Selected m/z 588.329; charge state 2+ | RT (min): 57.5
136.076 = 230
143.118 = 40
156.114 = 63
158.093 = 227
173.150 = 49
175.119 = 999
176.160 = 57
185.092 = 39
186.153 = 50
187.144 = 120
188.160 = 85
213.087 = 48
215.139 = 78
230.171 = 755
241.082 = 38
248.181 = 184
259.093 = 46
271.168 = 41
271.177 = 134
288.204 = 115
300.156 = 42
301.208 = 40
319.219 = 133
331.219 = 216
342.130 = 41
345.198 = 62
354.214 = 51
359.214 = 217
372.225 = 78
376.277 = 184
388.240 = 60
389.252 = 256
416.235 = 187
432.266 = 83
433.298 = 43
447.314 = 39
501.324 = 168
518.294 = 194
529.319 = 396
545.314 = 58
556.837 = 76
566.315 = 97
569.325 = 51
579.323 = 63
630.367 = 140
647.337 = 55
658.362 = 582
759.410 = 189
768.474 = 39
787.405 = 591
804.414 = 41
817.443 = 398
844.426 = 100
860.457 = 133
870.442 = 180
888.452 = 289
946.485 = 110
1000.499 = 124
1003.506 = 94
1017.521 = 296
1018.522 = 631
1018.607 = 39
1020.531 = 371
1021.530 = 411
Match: (+229.16)-EGLEETLR, very high
Formula: C47[13C]4H87N12[15N]O18
Intensity explained: 63%
Bonds covered: 7 of 7
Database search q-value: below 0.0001
Precursor neutral mass: 1174.643 Da
Residues the ladder does not order: none
Peak labels:
| m/z | ion |
|---|---|
| 175.119 | y1 |
| 230.171 | cleaved tag |
| 787.405 | b5 |
| 658.362 | b4 |
| 817.443 | y7 |
| 529.319 | b3 |
| 888.452 | b6 |
| 389.252 | y3 |
| 158.093 | y1-NH3 |
| 359.214 | b1 |
| 331.219 | a1 |
| 518.294 | y4 |
| 759.410 | a5 |
| 416.235 | b2 |
| 870.442 | b6-H2O |
| 501.324 | a3 |
| 630.367 | a4 |
| 271.177 | y2-NH3 |
| 860.457 | a6 |
| 187.144 | internal TL-CO |
| 288.204 | y2 |
| 372.225 | y3-NH3 |
| 215.139 | internal TL |
| 579.323 | p-H2O(2+) |
| 388.240 | a2 |
| 647.337 | y5 |
| 259.093 | internal EE |
| 300.156 | internal GLE |
| 241.082 | internal EE-H2O |

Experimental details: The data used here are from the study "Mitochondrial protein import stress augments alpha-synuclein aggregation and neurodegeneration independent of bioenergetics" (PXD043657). Species sampled: Mus musculus. The sample: material: spinal cord, Triton X-100 insoluble fraction; extract: 0.5% Triton X-100 insoluble fraction. Cleaved with trypsin. Acquisition was done on Orbitrap Fusion Lumos.